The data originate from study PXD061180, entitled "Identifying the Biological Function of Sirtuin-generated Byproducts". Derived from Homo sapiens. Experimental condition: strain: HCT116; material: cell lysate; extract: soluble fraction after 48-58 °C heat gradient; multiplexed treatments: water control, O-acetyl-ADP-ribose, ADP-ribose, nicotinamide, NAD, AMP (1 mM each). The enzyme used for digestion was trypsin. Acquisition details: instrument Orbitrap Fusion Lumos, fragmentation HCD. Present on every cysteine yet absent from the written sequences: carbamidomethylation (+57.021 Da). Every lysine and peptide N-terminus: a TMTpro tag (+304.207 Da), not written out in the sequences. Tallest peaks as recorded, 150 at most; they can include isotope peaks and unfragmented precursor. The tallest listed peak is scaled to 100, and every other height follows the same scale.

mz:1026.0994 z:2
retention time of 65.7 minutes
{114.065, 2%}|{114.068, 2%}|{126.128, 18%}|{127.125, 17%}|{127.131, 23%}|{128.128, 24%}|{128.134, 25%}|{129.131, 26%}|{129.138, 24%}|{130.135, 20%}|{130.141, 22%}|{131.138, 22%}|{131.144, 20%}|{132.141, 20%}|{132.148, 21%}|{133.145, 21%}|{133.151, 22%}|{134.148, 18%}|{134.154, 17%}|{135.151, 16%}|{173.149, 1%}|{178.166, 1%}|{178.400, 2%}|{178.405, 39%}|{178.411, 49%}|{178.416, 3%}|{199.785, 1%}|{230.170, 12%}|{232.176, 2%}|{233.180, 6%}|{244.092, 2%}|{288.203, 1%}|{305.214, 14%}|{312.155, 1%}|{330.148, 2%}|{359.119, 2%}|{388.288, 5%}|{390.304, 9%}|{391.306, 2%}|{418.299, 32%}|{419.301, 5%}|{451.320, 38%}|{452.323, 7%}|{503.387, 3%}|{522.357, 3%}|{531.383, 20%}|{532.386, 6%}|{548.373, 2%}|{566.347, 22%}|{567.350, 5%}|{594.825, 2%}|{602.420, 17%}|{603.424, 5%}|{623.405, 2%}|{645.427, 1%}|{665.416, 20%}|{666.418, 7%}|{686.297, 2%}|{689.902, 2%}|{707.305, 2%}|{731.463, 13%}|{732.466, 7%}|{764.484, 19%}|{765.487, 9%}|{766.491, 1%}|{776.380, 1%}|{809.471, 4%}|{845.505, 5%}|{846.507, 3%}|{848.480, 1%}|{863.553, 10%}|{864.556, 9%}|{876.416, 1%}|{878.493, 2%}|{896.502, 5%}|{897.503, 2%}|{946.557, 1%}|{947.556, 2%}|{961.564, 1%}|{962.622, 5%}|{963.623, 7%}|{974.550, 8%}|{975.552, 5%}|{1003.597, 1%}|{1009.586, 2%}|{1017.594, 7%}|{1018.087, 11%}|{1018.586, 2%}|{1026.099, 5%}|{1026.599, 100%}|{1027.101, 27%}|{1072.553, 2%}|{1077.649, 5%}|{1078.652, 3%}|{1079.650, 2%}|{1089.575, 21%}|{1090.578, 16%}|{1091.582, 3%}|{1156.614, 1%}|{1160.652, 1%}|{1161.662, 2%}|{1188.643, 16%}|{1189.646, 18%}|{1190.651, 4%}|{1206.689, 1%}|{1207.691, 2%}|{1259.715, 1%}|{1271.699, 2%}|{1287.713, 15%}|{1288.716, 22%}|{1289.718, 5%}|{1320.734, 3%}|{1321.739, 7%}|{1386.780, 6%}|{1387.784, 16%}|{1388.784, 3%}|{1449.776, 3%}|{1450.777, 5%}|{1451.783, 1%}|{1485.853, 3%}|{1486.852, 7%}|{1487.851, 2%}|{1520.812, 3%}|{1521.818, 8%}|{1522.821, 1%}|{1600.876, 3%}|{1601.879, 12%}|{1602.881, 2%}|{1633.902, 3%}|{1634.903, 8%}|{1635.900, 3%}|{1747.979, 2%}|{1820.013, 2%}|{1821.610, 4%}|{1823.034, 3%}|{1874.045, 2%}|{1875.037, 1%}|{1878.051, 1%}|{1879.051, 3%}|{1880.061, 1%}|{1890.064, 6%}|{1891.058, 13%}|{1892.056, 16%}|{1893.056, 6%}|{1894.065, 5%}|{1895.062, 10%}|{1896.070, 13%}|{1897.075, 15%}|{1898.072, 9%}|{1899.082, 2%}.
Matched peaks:
451.320: y1 +K
566.347: y2 +D
665.416: y3 +V
764.484: y4 +V
863.553: y5 +V
962.622: y6 +V
1077.649: y7 +D
1206.689: y8 +E
1320.734: y9 +N
1449.776: y10 +E
1520.812: y11 +A
1633.902: y12 +L
418.299: b1 +L
531.383: b2 +L
602.420: b3 +A
731.463: b4 +E
845.505: b5 +N
974.550: b6 +E
1089.575: b7 +D
1188.643: b8 +V
1287.713: b9 +V
1386.780: b10 +V
1485.853: b11 +V
1600.876: b12 +D
1072.553: b7-NH3
390.304: a1
503.387: a2
946.557: a6
1160.652: a8
1259.715: a9
1017.594: precursor-NH3 2+
1026.099: precursor 2+
244.092: int(EN)
359.119: int(NED)
305.214: intact tag
126.128: reporter
127.125: reporter
127.131: reporter
128.128: reporter
128.134: reporter
129.131: reporter
129.138: reporter
130.135: reporter
130.141: reporter
131.138: reporter
131.144: reporter
132.141: reporter
132.148: reporter
133.145: reporter
133.151: reporter
134.148: reporter
134.154: reporter
135.151: reporter
391.306: a1 M+1
419.301: b1 M+1
452.323: y1 M+1
532.386: b2 M+1
567.350: y2 M+1
603.424: b3 M+1
666.418: y3 M+1
732.466: b4 M+1
765.487: y4 M+1
766.491: y4 M+2
846.507: b5 M+1
864.556: y5 M+1
975.552: b6 M+1
1018.087: precursor-NH3 2+ M+1
1018.586: precursor-NH3 2+ M+2
1078.652: y7 M+1
1079.650: y7 M+2
1090.578: b7 M+1
1091.582: b7 M+2
1161.662: a8 M+1
1189.646: b8 M+1
1190.651: b8 M+2
1288.716: b9 M+1
1289.718: b9 M+2
1450.777: y10 M+1
1451.783: y10 M+2
Best hit: LLAENEDVVVVDK, secure, 99%
Error: +1.7 ppm | Explained intensity: 64% | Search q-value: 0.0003 | From protein: Pseudouridylate synthase RPUSD2 (RPUSD2, Q8IZ73) | Species: Homo sapiens | Precursor neutral mass: 2050.184 Da | Order taken from the database: none